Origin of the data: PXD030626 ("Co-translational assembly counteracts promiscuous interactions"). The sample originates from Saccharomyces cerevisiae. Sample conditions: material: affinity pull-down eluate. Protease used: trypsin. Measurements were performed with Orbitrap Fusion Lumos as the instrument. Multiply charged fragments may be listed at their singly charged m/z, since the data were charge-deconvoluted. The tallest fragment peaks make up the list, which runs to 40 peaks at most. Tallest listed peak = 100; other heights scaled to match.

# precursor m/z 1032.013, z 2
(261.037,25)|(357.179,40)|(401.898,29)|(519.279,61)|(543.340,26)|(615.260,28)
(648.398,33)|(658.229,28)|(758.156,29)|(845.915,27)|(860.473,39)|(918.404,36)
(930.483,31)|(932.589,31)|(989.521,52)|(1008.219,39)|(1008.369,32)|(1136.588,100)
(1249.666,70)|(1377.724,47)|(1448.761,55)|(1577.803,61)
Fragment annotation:
y5+ 519.279
y8+ +ELV 860.473
y9+ +E 989.521
y10+ +F 1136.588
y11+ +I 1249.666
y12+ +Q 1377.724
y13+ +A 1448.761
y14+ +E 1577.803
b3+ +VEQ 357.179
b5+ +EE 615.260
Potential peptides:
  VEQEEAQIFEELVAEATK 0.99
Intensity explained: 60% | Bond coverage: 9 of 17 | Protein: DnaJ-like protein 1 (DJP1, P40564) | Protein's organism: Saccharomyces cerevisiae | Neutral mass: 2062.011 Da